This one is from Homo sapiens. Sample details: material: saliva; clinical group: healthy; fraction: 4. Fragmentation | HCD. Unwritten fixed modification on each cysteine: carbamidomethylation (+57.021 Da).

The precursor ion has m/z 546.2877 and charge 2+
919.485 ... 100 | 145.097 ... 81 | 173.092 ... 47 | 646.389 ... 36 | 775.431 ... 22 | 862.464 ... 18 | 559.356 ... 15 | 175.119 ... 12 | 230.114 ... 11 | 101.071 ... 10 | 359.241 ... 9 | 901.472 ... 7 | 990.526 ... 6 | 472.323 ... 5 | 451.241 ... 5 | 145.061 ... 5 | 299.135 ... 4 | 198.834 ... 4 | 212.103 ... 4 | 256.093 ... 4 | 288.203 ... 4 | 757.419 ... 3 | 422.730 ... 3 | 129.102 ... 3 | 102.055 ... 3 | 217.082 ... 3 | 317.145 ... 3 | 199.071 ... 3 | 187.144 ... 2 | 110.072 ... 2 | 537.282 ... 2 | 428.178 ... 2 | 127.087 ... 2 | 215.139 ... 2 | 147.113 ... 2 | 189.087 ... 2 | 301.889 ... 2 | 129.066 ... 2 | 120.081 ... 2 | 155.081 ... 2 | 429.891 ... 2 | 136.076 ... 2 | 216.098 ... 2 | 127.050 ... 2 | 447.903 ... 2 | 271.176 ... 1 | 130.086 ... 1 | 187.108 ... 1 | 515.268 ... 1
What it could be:
- TAGSESSLALR (prob. 99%)
Mods: none | Elemental formula: C44H78N14O18 | Precursor error: -0.9 ppm | Share of listed intensity explained: 92% | From protein: Scavenger receptor cysteine-rich domain-containing protein DMBT1 (DMBT1, Q9UGM3) | Organism: Homo sapiens | Measured neutral mass: 1090.561 Da | Order not fixed by the main ion series: none
Assignments: [(175.12, "y1"), (288.20, "y2"), (359.24, "y3"), (472.32, "y4"), (559.36, "y5"), (646.39, "y6"), (775.43, "y7"), (862.46, "y8"), (919.49, "y9"), (990.53, "y10"), (173.09, "b2"), (230.11, "b3"), (317.15, "b4"), (271.18, "y2-17"), (757.42, "y7-18"), (422.73, "y8-18^2"), (901.47, "y9-18"), (451.24, "y9-18^2"), (155.08, "b2-18"), (212.10, "b3-18"), (299.14, "b4-18"), (428.18, "b5-18"), (145.10, "a2"), (537.28, "prec-18^2"), (101.07, "int AG-28"), (127.05, "int GS-18"), (129.07, "int AG"), (145.06, "int GS"), (189.09, "int SE-28"), (199.07, "int SE-18"), (216.10, "int AGS"), (217.08, "int SE"), (102.06, "E immonium")]